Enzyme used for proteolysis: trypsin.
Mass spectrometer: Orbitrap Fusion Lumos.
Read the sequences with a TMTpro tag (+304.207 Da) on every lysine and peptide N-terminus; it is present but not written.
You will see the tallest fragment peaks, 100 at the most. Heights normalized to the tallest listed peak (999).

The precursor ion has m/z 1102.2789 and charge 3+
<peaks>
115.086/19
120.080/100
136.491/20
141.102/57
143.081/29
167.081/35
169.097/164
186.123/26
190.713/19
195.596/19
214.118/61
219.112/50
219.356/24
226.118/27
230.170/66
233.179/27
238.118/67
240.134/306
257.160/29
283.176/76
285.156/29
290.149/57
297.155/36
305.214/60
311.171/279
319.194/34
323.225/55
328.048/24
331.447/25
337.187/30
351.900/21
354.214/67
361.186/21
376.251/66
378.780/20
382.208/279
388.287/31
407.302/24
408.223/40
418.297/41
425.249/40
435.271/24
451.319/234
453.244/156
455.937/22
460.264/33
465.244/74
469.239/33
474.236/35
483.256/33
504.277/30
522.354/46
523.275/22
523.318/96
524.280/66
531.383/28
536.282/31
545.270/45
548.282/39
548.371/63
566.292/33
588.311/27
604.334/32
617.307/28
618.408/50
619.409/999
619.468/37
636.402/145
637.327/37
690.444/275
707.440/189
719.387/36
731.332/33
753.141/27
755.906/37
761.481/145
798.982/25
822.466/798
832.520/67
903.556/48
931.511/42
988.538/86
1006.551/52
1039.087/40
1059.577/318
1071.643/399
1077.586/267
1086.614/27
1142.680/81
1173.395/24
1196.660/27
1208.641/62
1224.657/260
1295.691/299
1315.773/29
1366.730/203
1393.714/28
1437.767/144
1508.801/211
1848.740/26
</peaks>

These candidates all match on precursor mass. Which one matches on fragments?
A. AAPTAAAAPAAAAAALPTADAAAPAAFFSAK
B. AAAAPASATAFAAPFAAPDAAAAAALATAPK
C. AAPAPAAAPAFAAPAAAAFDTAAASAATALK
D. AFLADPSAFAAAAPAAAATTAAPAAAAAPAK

D, i.e. AFLADPSAFAAAAPAAAATTAAPAAAAAPAK.

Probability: 99%
Labelled peaks:
451.319,y1
522.354,y2
619.409,y3
690.444,y4
761.481,y5
832.520,y6
903.556,y7
1071.643,y9
1142.680,y10
376.251,b1
523.318,b2
636.402,b3
707.440,b4
822.466,b5
1006.551,b7
1077.586,b8
1224.657,b9
1295.691,b10
1366.730,b11
1437.767,b12
1508.801,b13
988.538,b7-H2O
1059.577,b8-H2O
1196.660,a9
115.086,AA-CO internal
141.102,AP-CO internal
143.081,AA internal
169.097,AP internal
214.118,AAA internal
219.112,AF internal
240.134,AAP internal
285.156,AAAA internal
290.149,AFA internal
311.171,AAAP internal
361.186,AFAA internal
382.208,PAAAA internal
453.244,PAAAAA internal
474.236,PSAFA internal
483.256,PAAAAT internal
545.270,PSAFAA internal
120.080,imm F
305.214,intact tag